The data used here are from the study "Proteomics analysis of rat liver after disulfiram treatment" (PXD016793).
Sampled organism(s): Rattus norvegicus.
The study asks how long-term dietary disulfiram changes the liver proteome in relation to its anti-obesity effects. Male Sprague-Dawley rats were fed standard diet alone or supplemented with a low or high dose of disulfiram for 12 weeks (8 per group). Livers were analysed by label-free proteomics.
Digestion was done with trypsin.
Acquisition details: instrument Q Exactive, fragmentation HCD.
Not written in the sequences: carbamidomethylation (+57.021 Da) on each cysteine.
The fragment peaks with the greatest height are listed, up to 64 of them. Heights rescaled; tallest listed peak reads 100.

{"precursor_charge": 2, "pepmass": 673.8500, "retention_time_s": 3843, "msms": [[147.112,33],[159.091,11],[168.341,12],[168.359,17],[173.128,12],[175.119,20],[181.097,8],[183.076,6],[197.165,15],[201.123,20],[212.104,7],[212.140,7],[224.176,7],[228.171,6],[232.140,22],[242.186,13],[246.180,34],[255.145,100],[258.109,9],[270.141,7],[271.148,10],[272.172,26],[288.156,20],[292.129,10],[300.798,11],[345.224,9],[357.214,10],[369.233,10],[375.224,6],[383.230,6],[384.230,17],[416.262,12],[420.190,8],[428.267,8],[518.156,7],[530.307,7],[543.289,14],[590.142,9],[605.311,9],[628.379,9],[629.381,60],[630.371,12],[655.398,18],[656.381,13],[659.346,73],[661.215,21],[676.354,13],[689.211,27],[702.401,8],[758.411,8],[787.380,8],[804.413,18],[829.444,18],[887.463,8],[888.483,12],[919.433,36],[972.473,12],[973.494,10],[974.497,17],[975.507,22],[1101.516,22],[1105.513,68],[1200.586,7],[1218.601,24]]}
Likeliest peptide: KLWDQATEEVK
Est. probability: 99%
Runners-up: none found
Modified residues: none
Calculated monoisotopic mass: 1345.6878 Da
Mass error: -1.7 ppm
Backbone bonds with an ion: 9 of 10
Protein: Retinol dehydrogenase 7 (Rdh7, P55006)
Residues: 225-235
Taxon: Rattus norvegicus
Measured neutral mass: 1345.685 Da
Matched peaks: 147.112 [y_1]; 246.180 [y_2]; 375.224 [y_3]; 605.311 [y_5]; 676.354 [y_6]; 804.413 [y_7]; 919.433 [y_8]; 1105.513 [y_9]; 1218.601 [y_10]; 242.186 [b_2]; 428.267 [b_3]; 543.289 [b_4]; 972.473 [b_8]; 1101.516 [b_9]; 1200.586 [b_10]; 228.171 [y_2-H2O]; 357.214 [y_3-H2O]; 787.380 [y_7-NH3]; 224.176 [b_2-H2O]; 159.091 [imm(W)]